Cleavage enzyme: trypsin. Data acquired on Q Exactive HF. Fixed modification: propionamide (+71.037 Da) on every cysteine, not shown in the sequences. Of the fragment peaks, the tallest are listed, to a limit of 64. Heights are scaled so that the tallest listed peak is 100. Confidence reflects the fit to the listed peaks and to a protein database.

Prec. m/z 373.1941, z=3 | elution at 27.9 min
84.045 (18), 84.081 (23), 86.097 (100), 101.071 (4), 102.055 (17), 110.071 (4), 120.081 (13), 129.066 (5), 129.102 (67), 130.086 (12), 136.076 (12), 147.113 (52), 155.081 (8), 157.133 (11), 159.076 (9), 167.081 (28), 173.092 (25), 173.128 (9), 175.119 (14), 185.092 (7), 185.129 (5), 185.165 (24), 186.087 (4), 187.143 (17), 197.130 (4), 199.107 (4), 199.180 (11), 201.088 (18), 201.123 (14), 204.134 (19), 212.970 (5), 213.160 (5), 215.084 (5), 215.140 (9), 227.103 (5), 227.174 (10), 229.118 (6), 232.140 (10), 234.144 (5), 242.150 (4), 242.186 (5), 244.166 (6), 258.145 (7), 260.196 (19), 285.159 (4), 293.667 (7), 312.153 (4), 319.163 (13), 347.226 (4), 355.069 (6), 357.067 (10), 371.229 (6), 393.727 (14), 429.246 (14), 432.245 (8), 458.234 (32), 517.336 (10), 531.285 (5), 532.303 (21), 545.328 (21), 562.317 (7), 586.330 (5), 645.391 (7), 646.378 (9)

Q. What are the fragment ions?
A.
mz,ion
175.119,y1 +R
232.140,y2 +G
458.234,y4 +PE
586.330,y5 +K
293.667,y5^2
393.727,y7^2 +SL
429.246,y8^2 +A
285.159,y5-NH3^2
102.055,a1
84.045,imm. E-H2O
84.081,imm. K-NH3
86.097,imm. L/I

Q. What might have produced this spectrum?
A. EMASLKPEGR 99%

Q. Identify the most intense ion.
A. mz=86.097; ion=imm. L/I; description=the immonium ion of leucine or isoleucine

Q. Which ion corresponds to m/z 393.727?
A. The annotation at m/z 393.727 is y7^2, which stands for the last 7 residues (SLKPEGR), charge 2+.

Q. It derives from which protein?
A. Rab3 GTPase-activating protein catalytic subunit (RAB3GAP1, A0A3Q1MFP2), residues 611 to 620.

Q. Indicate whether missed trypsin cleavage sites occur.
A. The peptide contains none.